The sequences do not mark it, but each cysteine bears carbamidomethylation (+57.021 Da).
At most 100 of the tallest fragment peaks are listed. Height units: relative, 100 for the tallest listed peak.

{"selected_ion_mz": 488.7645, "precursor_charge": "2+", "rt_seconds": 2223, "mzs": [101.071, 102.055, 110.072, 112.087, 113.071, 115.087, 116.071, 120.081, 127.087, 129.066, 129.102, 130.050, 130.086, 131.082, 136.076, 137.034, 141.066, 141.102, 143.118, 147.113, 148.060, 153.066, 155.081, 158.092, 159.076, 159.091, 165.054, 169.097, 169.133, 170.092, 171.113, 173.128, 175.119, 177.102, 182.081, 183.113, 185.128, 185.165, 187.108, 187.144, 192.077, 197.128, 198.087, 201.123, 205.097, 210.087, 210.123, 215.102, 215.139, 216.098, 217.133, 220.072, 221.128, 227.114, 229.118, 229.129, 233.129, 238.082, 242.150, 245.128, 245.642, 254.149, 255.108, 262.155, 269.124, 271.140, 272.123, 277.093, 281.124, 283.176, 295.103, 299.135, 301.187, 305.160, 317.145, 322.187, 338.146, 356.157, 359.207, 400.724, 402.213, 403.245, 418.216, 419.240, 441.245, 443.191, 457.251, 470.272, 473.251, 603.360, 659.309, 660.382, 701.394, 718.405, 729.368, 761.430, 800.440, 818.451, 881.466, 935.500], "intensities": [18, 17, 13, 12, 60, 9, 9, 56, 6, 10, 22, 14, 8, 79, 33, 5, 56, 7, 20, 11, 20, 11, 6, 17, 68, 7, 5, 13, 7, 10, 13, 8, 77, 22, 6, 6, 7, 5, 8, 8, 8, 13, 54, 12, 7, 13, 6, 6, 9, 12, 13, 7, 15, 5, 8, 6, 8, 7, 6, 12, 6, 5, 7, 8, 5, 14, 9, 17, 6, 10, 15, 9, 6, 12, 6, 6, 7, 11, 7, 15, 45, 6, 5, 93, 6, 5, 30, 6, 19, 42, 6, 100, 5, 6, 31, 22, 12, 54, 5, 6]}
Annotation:
- 112.087: Imm-R-NH3
- 120.081: Imm-F
- 131.082: a2
- 141.066: b2-H2O
- 141.102: int AP-CO
- 143.118: int GI-CO
- 158.092: y1-NH3
- 159.076: b2
- 169.097: int AP
- 171.113: int GI
- 175.119: y1
- 185.128: int IA
- 198.087: b3-H2O
- 216.098: b3
- 217.133: int PF-CO
- 242.150: int GIA
- 245.128: int PF
- 299.135: b4-H2O
- 305.160: y2-NH3
- 317.145: b4
- 322.187: y2
- 356.157: b5-H2O
- 400.724: y8-H2O(2+)
- 402.213: y3-NH3
- 419.240: y3
- 473.251: y4-NH3
- 603.360: y5
- 660.382: y6
- 761.430: y7
- 800.440: y8-H2O
- 818.451: y8
Ranking: {"GTGTGIAPFR": "firm, 99%"}
Modified residues: none
Chemical formula: C43H69N13O13
Calculated mass: 975.5138 Da
Mass error: +0.7 ppm
Matched intensity: 57%
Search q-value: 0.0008
Protein: Ferredoxin--NADP reductase (Synpcc7942_0978, Q31PL1)
Position in protein: 254-263

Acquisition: The sample originates from Synechococcus elongatus PCC 7942 = FACHB-805. Conditions of this sample: strain: PCC 7942; material: isolated thylakoid membranes; genotype: wild type; medium: BG11; treatment: growth light (40 µmol photons m-2 s-1); time: 14 days. The proteins had been digested by trypsin. Acquisition was done on Q Exactive.